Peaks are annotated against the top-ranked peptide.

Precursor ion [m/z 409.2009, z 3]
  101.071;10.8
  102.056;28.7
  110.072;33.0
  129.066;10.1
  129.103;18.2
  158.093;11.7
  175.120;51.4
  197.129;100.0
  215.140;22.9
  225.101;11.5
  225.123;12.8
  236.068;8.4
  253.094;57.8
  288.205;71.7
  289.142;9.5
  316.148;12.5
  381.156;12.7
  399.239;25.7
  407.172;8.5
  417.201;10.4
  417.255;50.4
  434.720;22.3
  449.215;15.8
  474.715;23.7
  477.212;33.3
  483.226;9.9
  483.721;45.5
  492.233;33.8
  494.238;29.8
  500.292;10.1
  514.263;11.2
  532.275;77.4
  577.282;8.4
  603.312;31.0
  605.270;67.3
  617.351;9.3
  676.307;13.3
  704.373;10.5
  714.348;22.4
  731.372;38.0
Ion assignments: y1 at 175.120; y2 at 288.205; y4 at 532.275; y5 at 603.312; y6 at 731.372; y7++ at 434.720; y8++ at 492.233; y1-NH3 at 158.093; y3-H2O at 399.239; y4-H2O at 514.263; y6-NH3 at 714.348; y8-H2O++ at 483.226; y8-NH3++ at 483.721; b2-H2O at 225.123; b4-H2O at 477.212; b5-H2O at 605.270; b6-H2O at 676.307; a1 at 102.056; a2 at 215.140; int DH-CO at 225.101; int DH at 253.094; int DHQ at 381.156; int LDHQ at 494.238; imm. Q at 101.071; imm. H at 110.072
Suggested sequence: ELDHQADELR (99%)
PTMs: none; Elemental formula: C50H80N16O20; Calculated monoisotopic mass: 1224.5735 Da; Explained intensity: 72%; Bond coverage: 7 of 9; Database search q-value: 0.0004; Protein match: Methyl-accepting chemotaxis protein (C3Y92_00965, A0A4P6HHR0); Position in protein: 154-163; Observed mass: 1224.581 Da

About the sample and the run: Sample details: material: cells; genotype: wild type; treatment: electron donor: methanol; dose: 20 mM; medium: sulfate basal medium with cobalt and vitamin B12; time: mid-exponential phase. Enzymatic digestion was performed using trypsin. Fragmentation: HCD; instrument: Orbitrap Exploris 480.